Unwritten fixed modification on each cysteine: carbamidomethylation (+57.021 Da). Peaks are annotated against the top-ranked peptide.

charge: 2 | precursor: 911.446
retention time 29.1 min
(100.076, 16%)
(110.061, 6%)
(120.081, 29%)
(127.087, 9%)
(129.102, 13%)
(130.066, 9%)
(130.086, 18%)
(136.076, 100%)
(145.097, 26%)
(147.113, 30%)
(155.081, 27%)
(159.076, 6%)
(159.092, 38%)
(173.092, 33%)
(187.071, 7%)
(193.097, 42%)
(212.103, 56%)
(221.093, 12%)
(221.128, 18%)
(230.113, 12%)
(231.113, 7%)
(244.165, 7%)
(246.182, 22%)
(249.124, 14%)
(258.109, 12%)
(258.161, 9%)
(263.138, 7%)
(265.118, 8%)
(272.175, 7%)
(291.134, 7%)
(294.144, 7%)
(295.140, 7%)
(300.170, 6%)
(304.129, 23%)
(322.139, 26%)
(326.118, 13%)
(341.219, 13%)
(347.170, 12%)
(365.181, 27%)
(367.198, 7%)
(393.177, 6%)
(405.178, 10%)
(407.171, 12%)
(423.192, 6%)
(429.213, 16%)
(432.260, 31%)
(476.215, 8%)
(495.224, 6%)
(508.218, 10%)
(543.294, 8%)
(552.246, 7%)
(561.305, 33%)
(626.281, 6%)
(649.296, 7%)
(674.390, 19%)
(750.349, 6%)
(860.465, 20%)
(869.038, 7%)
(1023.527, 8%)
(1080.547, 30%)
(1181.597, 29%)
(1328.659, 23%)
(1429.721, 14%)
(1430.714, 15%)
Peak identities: {"imm(F)": 120.081, "y1-H2O": 129.102, "y1-NH3": 130.086, "imm(Y)": 136.076, "a2": 145.097, "y1": 147.113, "b2-H2O": 155.081, "TG internal": 159.076, "imm(W)": 159.092, "b2": 173.092, "GY-CO internal": 193.097, "b3-H2O": 212.103, "GY internal": 221.093, "TF-CO internal": 221.128, "b3": 230.113, "TF-H2O internal": 231.113, "y2": 246.182, "TF internal": 249.124, "YT internal": 265.118, "WI-CO internal": 272.175, "WI internal": 300.170, "TGY-H2O internal": 304.129, "TGY internal": 322.139, "a4": 365.181, "b4": 393.177, "GYW internal": 407.171, "WIE internal": 429.213, "y3": 432.260, "b5-H2O": 476.215, "TGYW internal": 508.218, "y4-H2O": 543.294, "y4": 561.305, "y5": 674.390, "y6": 860.465, "y7": 1023.527, "y8": 1080.547, "y9": 1181.597, "y10": 1328.659, "y11": 1429.721, "y11 13C": 1430.714}
Sequence: ATGYTFTGYWIEWVK (99%)
Chemical formula: C90H120N18O23 | Calculated mass: 1820.8774 Da | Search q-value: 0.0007 | Precursor neutral mass: 1820.877 Da | Order taken from the database: A1-T2

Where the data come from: The digestion used trypsin. Which instrument and fragmentation? Q Exactive HF and HCD.